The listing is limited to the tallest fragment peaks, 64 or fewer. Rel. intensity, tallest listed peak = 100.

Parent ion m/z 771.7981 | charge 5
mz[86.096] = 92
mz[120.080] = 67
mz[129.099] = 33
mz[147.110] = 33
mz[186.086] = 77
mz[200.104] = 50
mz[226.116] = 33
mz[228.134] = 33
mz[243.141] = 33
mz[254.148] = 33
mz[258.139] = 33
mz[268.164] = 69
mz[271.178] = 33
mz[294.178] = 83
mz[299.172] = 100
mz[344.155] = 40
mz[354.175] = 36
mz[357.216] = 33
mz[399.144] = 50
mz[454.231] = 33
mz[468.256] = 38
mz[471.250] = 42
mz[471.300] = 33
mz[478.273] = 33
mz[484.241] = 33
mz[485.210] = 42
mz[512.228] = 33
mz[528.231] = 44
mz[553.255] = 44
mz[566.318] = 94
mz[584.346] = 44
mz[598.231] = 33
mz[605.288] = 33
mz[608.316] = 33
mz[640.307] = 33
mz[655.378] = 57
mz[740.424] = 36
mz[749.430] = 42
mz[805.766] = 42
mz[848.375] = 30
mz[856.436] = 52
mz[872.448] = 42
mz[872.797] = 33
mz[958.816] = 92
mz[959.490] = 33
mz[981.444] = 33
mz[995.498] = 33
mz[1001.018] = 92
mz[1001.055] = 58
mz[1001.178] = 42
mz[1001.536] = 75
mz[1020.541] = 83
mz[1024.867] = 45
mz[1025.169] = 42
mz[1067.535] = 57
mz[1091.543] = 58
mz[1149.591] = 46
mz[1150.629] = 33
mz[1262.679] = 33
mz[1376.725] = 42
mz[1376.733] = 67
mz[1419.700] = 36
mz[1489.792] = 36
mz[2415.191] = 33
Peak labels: 147.11: y1+ +K, 294.18: y2+ +F, 749.43: y6+, 1020.54: y9+ +GVD, 1149.59: y10+ +E, 1262.68: y11+ +L, 1376.73: y12+ +N, 1489.79: y13+ +L, 1001.02: y18++, 2415.19: y22+, 872.45: y24+++ +SL, 1001.18: y27+++ +QEE, 1067.54: y29+++ +QA, 186.09: b2+ +NA, 299.17: b3+ +L, 471.25: b5+ +AT, 584.35: b6+ +I, 655.38: b7+ +A, 454.23: b5-NH3+, 566.32: b6-H2O+, 271.18: a3+, 200.10: internal AQ, 228.13: internal LN, 357.22: internal ALAT, 86.10: imm(L/I), 120.08: imm(F)
Possible peptides:
#1 NALATIAQAQEESLGDNKPADDLLNLEGVDRDLAFK (90%)
Molecular formula: C165H268N46O60 | Theoretical neutral mass: 3853.9334 Da | Precursor mass error: +5.4 ppm | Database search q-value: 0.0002 | Source protein: Transcription termination/antitermination protein NusA (nusA, P0AFF8) | Taxon: Escherichia coli | Observed mass: 3853.954 Da | Stretches of unproven order: N1-A2, A4-T5, Q8-A9, Q10-E12, S13-L14, G15-K18, P19-L23, G28-D30, R31-A34

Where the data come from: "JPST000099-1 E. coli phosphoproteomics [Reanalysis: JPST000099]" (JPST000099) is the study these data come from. Sample origin: Escherichia coli. Bacterial proteins digested, phosphopeptides enriched with an optimised protocol, analysed by LC-MS/MS on a TripleTOF 5600. The sample: extract: phosphopeptide enrichment. Peptides were produced with trypsin as the protease. Measured on TripleTOF 5600.